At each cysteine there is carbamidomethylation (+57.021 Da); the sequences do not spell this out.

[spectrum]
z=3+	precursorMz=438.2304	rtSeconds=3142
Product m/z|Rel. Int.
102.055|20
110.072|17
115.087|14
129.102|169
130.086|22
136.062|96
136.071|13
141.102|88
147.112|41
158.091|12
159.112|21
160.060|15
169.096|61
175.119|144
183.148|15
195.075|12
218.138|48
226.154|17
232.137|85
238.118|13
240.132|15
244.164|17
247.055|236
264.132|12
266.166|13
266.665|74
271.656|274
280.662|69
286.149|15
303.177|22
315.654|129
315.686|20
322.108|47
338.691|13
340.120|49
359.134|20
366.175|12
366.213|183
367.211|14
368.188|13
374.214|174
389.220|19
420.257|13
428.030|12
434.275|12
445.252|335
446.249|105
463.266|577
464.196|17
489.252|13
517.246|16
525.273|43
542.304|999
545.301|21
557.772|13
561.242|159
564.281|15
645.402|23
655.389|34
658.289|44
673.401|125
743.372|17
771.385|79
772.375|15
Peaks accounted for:
internal PA-CO	141.102
y1-NH3	158.091
internal PA	169.096
y1	175.119
b2	226.154
b5-H3PO4^2+	232.137
internal PAA	240.132
y5^2+	271.656
b6-H3PO4^2+	280.662
y2-NH3	286.149
y2	303.177
b4-H3PO4	366.213
y3	374.214
y4	445.252
b5-H3PO4	463.266
y5-NH3	525.273
y5	542.304
b5	561.242
y6	655.389
b6	658.289
b7-H3PO4	673.401
b7	771.385
Possible peptides:
  KPAS(ph)PPLPAAQR (confidence 0.99)
PTMs: phosphorylation on S4
Molecular formula: C55H94N17O18P
Theoretical neutral mass: 1311.6700 Da
Precursor error: -0.5 ppm
Intensity explained: 70%
Backbone bonds with an ion: 8 of 11
Measured neutral mass: 1311.669 Da

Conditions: The study covers Macaca mulatta and Rattus norvegicus. Heat-stable (boiled, high salt, beta-mercaptoethanol) brain lysate; DTT or TCEP reduction, iodoacetamide alkylation, trypsin digestion, C18 desalting; total or TiO2-enriched phosphopeptides; nanoAcquity C18 140 min gradient, Q Exactive Plus, top-20 DDA HCD. Sample conditions: material: dorsolateral prefrontal cortex; time: 15.5 years of age; age group: young; extract: heat-stable fraction, TiO2 phosphopeptide enrichment. Cleaved with trypsin.